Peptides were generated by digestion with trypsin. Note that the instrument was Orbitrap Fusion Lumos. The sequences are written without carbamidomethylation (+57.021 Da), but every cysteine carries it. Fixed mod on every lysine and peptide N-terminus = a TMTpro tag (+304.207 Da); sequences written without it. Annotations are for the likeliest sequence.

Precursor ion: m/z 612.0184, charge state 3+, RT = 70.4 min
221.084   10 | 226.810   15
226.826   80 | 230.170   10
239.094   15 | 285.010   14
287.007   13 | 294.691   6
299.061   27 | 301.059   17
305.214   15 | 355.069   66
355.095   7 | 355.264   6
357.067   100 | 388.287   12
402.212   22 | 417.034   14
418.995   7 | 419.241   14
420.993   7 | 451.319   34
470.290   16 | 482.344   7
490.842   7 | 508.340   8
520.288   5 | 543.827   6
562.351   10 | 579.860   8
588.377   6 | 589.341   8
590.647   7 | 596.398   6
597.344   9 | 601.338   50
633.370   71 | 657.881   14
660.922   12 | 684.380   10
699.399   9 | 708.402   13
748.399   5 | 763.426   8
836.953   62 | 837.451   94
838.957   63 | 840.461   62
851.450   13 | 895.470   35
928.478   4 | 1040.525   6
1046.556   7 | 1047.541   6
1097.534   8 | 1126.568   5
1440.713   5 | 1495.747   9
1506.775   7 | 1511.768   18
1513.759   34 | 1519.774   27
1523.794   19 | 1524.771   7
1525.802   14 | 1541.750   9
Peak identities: y3+ 419.241; y4+ 520.288; y5+ 633.370; y6+ 748.399; y7+ 895.470; y9+ 1097.534; b3++ 470.290; b4++ 543.827; b5++ 601.338; b6++ 657.881; b7++ 708.402; y3-NH3+ 402.212; b7-H2O++ 699.399; cleaved tag 305.214
Sequence: KSDFDLTPFR (0.99)
Mods: only the fixed ones; Monoisotopic mass: 1833.0282 Da; Mass error: +2.8 ppm; Bonds covered: 6 of 9